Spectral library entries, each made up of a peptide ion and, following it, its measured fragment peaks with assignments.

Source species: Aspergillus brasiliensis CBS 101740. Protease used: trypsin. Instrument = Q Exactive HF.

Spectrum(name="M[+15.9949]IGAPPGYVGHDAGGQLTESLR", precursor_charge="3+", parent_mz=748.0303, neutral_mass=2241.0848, mz=np.array([927.460,233.131,318.147,261.126,878.931,302.584,823.390,169.133,1031.552,918.956,1146.563,1341.649,1340.658,991.489,325.187,1439.733,605.325,695.382,175.119,960.499,830.406,305.078,389.183,618.976,171.112,642.313,1960.604,670.821,482.567,251.335,694.382,440.220,226.117]), RelativeIntensity=np.array([999,579,370,308,292,199,179,155,155,133,129,112,104,103,95,91,91,88,88,81,80,78,78,76,75,72,64,64,62,61,60,58,57]), ion=["y18^2","a2","b3","b2","y17^2","","","","y10","y18-NH3^2","y11","","y13","y20^2","b4-CH4SO","y14","y5","","y1","y9","y16^2","","b4","","internal-IG","y12^2","","y13^2","","","","","internal-GAP"])
Conf.: 0.90